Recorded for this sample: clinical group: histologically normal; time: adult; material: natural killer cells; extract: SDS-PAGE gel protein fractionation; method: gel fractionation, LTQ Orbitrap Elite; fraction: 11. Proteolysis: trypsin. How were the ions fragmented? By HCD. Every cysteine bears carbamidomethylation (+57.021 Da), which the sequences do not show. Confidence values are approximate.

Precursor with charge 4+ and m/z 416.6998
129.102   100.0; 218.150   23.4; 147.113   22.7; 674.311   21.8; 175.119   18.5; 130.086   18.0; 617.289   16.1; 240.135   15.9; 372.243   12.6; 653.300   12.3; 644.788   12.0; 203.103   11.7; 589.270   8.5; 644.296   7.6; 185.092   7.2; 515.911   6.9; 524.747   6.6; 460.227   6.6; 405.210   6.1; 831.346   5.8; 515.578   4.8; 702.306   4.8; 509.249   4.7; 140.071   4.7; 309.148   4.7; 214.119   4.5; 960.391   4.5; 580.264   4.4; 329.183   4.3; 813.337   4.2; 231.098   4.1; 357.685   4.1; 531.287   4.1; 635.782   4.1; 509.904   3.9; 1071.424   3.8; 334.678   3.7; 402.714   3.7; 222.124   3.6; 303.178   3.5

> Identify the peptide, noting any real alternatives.
TEKQEEDRATEEAK (prob. 99%)

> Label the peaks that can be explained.
129.102 is y1-18, 130.086 is y1-17, 147.113 is y1, 203.103 is a2, 218.150 is y2, 231.098 is b2, 329.183 is y3-18, 402.714 is y7^2+, 460.227 is y8^2+, 524.747 is y9^2+, 580.264 is y10-18^2+, 589.270 is y10^2+, 644.296 is y11-18^2+, 644.788 is y11-17^2+, 653.300 is y11^2+

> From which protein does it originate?
CapZ-interacting protein (RCSD1, Q6JBY9), residues 246 to 259.

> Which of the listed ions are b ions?
b2.

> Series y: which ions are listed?
y1, y2, y7, y8, y9, y10 and y11.

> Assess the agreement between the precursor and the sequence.
By calculation the m/z is 416.6997, which means an error of +0.3 ppm.